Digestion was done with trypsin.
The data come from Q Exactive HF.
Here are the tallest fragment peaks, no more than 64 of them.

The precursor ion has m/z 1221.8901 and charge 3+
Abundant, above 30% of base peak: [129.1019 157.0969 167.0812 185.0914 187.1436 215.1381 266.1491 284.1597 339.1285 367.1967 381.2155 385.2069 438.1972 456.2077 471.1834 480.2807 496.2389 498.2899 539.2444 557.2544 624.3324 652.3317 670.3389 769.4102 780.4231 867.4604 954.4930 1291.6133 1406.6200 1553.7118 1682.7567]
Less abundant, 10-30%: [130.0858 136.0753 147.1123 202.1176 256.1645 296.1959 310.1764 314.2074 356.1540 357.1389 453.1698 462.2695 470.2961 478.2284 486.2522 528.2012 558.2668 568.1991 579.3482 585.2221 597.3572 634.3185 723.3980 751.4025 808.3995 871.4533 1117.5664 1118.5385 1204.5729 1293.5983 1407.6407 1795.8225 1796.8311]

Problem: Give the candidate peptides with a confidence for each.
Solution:
#1 GDPSVTLVGGPSGNDGGNSAEIEFDSSYSSGVKDAYK (very high)

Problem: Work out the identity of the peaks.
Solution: 129.1019 is y1-H2O; 130.0858 is y1-NH3; 136.0753 is immonium Y; 147.1123 is y1; 157.0969 is int. VG; 167.0812 is int. PS-H2O; 185.0914 is int. PS; 187.1436 is int. TL-CO; 215.1381 is int. TL; 266.1491 is int. PSV-H2O; 284.1597 is int. PSV; 296.1959 is int. VTL-H2O; 310.1764 is y2; 314.2074 is int. VTL; 339.1285 is b4-H2O; 356.1540 is int. PSGN; 357.1389 is b4; 381.2155 is y3; 385.2069 is int. PSVT; 438.1972 is b5-H2O; 456.2077 is b5; 471.1834 is int. PSGND; 478.2284 is y4-H2O; 496.2389 is y4; 498.2899 is int. PSVTL; 528.2012 is int. PSGNDG; 539.2444 is b6-H2O; 557.2544 is b6; 597.3572 is int. PSVTLV; 624.3324 is y5; 652.3317 is b7-H2O; 670.3389 is b7; 723.3980 is y6; 751.4025 is b8-H2O; 769.4102 is b8; 780.4231 is y7; 867.4604 is y8; 954.4930 is y9; 1117.5664 is y10; 1204.5729 is y11; 1291.6133 is y12; 1406.6200 is y13; 1553.7118 is y14; 1682.7567 is y15; 1795.8225 is y16; 1796.8311 is y16+i

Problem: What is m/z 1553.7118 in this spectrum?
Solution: m/z 1553.7118 = y14; the last 14 residues (FDSSYSSGVKDAYK), charge 1+.

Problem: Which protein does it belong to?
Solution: Cell surface glycoprotein 1 (ALT_5444, A0AAN4TBB7, Aspergillus lentulus), residues 162 to 198; number of other genes with the same peptide: 2.

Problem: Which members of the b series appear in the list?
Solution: b4, b5, b6, b7 and b8.